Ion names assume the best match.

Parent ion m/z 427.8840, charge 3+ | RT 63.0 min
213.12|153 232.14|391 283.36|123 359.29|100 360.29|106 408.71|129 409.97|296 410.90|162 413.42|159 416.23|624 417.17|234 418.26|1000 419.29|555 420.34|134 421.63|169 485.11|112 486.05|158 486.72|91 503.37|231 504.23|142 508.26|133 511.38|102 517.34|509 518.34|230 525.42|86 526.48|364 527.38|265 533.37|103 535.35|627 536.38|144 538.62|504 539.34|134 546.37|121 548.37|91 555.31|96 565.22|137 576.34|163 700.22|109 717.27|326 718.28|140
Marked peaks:
- y2 +GR, 232.14
- y3 +W, 418.26
- y4 +F, 565.22
- y4^2+, 283.36
- y9^2+, 535.35
- b2 +IV, 213.12
- b3 +F, 360.29
- b7, 717.27
- b7^2+, 359.29
- b7 M+1, 718.28
Putative IDs:
* IVFADGNFWGR [near certain]
Modifications: none
Error: -0.0 ppm
Share of listed intensity explained: 33%
Protein: Ornithine aminotransferase, mitochondrial (Oat, P29758)
Residues: 170-180
Organism: Mus musculus
Neutral mass: 1280.630 Da
Order taken from the database: I1-V2, A4-N7, G10-R11

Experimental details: Biological source: Mus musculus. Conditions of this sample: material: pulmonary artery smooth muscle cells; treatment: hypoxia. Proteins were proteolysed with trypsin. These spectra were measured on Orbitrap Fusion ETD. Low-resolution MS/MS; allow 0.5 m/z on fragment masses.